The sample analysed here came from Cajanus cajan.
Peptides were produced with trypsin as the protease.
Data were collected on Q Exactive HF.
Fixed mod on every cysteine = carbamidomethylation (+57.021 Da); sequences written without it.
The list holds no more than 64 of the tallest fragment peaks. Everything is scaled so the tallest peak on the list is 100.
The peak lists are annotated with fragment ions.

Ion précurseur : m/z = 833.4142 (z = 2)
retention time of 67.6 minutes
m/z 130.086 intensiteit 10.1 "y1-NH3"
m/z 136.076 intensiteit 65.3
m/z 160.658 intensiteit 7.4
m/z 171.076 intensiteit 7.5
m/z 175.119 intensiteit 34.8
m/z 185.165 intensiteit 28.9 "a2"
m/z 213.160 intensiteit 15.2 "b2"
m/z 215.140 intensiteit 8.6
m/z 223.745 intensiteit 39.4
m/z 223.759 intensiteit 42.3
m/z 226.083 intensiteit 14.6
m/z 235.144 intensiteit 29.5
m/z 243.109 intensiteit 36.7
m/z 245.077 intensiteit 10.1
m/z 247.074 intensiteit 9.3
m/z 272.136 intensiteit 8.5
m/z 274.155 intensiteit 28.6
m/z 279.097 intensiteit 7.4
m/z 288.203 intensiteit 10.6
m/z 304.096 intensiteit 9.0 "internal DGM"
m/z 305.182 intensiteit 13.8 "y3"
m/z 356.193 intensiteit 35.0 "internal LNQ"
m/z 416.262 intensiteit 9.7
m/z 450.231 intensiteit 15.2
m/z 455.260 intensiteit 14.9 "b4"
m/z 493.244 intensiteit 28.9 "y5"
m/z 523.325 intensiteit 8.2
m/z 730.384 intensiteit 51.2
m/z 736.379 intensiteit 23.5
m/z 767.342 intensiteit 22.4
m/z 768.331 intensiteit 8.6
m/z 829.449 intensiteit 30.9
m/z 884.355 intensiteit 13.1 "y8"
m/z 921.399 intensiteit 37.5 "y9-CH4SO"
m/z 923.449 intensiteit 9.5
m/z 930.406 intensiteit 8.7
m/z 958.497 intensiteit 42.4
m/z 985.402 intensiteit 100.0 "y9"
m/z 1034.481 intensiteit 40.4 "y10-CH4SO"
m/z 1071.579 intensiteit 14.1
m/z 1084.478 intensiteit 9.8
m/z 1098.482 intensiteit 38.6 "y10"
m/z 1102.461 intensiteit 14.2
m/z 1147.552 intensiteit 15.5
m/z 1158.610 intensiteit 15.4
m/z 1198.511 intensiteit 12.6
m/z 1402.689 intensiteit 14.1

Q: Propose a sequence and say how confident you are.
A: VLNQLLTEM[+15.9949]DGMSAK
P(correct): 98%
Could also be: -

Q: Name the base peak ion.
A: The ion observed at m/z 985.402 is y9. It represents the last 9 residues (TEMDGMSAK), charge 1+.

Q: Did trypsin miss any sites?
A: None.